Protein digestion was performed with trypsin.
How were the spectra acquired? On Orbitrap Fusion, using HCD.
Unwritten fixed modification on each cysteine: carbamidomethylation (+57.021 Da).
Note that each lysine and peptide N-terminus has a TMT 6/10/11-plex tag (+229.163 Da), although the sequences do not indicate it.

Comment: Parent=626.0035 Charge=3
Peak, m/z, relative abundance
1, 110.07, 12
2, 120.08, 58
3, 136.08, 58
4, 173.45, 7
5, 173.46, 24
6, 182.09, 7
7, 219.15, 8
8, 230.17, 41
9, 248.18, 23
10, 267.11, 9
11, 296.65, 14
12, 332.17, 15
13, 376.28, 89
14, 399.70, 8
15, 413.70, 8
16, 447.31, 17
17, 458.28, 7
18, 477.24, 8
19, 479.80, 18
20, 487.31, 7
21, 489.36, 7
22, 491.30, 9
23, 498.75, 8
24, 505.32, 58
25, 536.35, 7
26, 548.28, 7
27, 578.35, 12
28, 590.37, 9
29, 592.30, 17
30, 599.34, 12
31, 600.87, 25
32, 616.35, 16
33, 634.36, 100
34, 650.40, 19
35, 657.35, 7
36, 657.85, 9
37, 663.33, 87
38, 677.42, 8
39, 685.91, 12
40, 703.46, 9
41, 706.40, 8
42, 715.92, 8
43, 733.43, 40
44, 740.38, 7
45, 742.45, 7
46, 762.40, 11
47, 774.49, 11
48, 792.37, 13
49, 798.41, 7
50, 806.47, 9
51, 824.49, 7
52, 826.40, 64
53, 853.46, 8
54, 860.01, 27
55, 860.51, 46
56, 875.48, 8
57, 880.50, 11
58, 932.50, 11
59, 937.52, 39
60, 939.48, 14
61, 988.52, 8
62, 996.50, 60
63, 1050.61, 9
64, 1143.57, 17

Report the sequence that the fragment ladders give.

The precursor, m/z 626.0035 with charge state 3+, has neutral mass 1874.989 Da.

y ladder as read from the C-terminus, with water plus a proton (19.018) as the base:
y1 376.28: +357.26 = K(+229.16)
y2 505.32: +129.04 = E
y3 634.36: +129.04 = E
y4 733.43: +99.07 = V
y5 880.50: +147.07 = F
y6 937.52: +57.02 = G
y7 1050.61: +113.09 = L/I
Mass difference, last y ion to MH+: 825.39 = a gap (residues unknown)

The b series goes from the N-terminus, and its starting value is a proton (1.007):
b 592.30: +591.29 = a gap (residues unknown)
b 663.33: +71.03 = A
b 826.40: +163.07 = Y
b 939.48: +113.08 = L/I
b 996.50: +57.02 = G
b 1143.57: +147.07 = F

From these steps alone: [591.29]AYLGFVEEK. Each L may be isoleucine.

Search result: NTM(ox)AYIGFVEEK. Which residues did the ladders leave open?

591.29 Da is (tmt)-NTM(ox), whose residues add up to 591.289.
The whole peptide comes to 1874.985 Da, against 1874.989 measured.

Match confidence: secure, 99%
Peak identities: F immonium at 120.08, Y immonium at 136.08, tag ion at 230.17, y1 at 376.28, y2-H2O at 487.31, y2 at 505.32, b3 at 592.30, b4-CH4SO at 599.34, y3-H2O at 616.35, y3 at 634.36, b4 at 663.33, y4 at 733.43, b5-CH4SO at 762.40, a5 at 798.41, b5 at 826.40, b6-CH4SO at 875.48, y5 at 880.50, b7-CH4SO at 932.50, y6 at 937.52, b6 at 939.48, b7 at 996.50, y7 at 1050.61, b8 at 1143.57